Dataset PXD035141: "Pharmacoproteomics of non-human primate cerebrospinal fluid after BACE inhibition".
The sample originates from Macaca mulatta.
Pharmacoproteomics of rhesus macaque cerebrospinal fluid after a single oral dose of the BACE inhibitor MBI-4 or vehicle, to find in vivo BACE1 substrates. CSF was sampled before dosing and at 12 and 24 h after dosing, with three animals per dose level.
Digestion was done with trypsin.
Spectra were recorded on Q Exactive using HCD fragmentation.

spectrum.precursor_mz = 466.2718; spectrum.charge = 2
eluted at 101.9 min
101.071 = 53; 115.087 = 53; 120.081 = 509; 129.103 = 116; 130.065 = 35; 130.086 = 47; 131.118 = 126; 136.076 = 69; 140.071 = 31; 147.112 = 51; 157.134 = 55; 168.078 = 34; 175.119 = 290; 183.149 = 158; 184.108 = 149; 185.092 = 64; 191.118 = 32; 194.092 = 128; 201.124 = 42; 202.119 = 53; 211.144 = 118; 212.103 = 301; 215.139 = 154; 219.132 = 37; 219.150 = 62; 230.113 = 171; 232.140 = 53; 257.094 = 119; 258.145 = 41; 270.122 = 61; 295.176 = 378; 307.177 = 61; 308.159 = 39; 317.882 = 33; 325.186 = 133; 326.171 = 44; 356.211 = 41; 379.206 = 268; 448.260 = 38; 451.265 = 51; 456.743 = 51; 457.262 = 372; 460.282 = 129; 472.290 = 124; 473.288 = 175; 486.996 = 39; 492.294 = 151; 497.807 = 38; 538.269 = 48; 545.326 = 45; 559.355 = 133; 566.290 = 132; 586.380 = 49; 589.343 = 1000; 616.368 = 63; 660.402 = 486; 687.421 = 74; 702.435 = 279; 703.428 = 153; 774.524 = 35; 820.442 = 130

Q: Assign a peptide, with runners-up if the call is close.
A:
1) QTLPLFGR (0.99)

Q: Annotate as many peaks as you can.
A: 589.343 = y5; 120.081 = F immonium; 295.176 = y5^2+; 457.262 = parent-H2O^2+; 212.103 = b2-H2O; 175.119 = y1; 702.435 = y6; 379.206 = y3; 230.113 = b2; 183.149 = int LP-CO; 215.139 = int TL; 492.294 = y4; 325.186 = b3-H2O; 211.144 = int LP; 101.071 = a1; 202.119 = a2; 232.140 = y2; 326.171 = b3-NH3

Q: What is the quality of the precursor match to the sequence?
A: The deviation from the calculated m/z of 466.2716 is +0.4 ppm.

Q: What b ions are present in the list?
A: b2.

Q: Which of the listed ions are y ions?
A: y1, y2, y3, y4, y5 and y6.

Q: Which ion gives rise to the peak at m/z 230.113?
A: Peak m/z 230.113 -> b2: the first 2 residues (QT), charge 1+.